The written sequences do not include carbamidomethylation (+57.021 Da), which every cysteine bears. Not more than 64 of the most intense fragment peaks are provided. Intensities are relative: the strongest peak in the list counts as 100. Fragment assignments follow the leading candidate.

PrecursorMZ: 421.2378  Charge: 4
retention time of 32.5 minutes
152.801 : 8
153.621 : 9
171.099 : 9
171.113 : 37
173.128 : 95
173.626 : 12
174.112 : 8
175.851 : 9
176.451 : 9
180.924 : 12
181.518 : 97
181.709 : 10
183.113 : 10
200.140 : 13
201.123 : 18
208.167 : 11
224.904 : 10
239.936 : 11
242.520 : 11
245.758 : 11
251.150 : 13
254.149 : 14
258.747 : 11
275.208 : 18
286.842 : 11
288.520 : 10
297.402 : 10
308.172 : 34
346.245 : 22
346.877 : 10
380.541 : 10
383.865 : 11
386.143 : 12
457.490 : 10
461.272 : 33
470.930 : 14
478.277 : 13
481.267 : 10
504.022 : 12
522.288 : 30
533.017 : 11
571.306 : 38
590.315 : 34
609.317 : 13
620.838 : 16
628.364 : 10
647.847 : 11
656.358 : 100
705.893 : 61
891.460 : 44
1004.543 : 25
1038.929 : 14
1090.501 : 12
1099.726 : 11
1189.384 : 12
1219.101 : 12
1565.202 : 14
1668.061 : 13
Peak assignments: [(171.113, "b2"), (173.128, "TV-CO internal"), (173.626, "y3++"), (183.113, "TV-H2O internal"), (200.140, "AK internal"), (201.123, "TV internal"), (251.150, "HL internal"), (254.149, "b3-H2O"), (275.208, "y2"), (308.172, "AVH internal"), (346.245, "y3"), (461.272, "y4"), (470.930, "y13+++"), (481.267, "b10-H2O++"), (571.306, "y10++"), (590.315, "y5"), (620.838, "y11++"), (647.847, "y12-NH3++"), (656.358, "y12++"), (705.893, "y13++"), (891.460, "y8"), (1004.543, "y9")]
Ranked matches:
#1 VATVAVHLGMIEDAKK	secure
Modified residues: none | Molecular formula: C74H128N20O22S | Calculated mass: 1680.9233 Da | Matched intensity: 58% | Bond coverage: 11 of 15 | Order not shown by the fragments: V1-A2, G9-I11

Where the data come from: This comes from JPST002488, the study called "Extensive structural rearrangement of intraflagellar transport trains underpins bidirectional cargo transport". The analysed material came from Chlamydomonas reinhardtii. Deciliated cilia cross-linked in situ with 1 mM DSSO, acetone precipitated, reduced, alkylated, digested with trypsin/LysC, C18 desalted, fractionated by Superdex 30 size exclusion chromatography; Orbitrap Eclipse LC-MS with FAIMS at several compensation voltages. Recorded for this sample: strain: CC-4422 (dhc1b-3, mt+); genotype: dhc1b-3 temperature-sensitive dynein-2 heavy chain mutant; material: cilia; treatment: 34 °C for 10 hours, in situ DSSO cross-linking; medium: Tris-acetate-phosphate (TAP); extract: DSSO cross-linked peptides, size exclusion chromatography fraction; fraction: SEC C4. The peptides come from proteins digested with trypsin. Instrument of acquisition: Orbitrap Eclipse.